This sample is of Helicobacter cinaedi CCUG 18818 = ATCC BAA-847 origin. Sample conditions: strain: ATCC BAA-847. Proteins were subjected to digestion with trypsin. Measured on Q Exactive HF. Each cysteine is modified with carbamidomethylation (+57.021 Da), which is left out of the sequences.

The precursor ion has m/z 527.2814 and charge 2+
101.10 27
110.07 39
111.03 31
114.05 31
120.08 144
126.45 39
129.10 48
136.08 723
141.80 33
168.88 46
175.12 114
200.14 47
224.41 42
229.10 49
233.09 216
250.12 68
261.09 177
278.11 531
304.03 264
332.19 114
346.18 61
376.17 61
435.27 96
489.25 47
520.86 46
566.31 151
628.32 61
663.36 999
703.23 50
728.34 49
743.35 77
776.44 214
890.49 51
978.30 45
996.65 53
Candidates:
  YNLPMFLR	0.99
Modified residues: none
Precursor error: +0.5 ppm
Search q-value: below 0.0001
Source protein: Bifunctional protein FolC (folC, A0AAI8MN89)
Protein positions: 242-249
Organism: Helicobacter cinaedi
Observed mass: 1052.548 Da
Peak assignments:
m/z 120.08: Imm-F
m/z 136.08: Imm-Y
m/z 175.12: y1
m/z 229.10: PM internal
m/z 250.12: a2
m/z 261.09: b2-NH3
m/z 278.11: b2
m/z 332.19: y5²⁺
m/z 376.17: PMF internal
m/z 435.27: y3
m/z 489.25: LPMF internal
m/z 566.31: y4
m/z 663.36: y5
m/z 776.44: y6
m/z 890.49: y7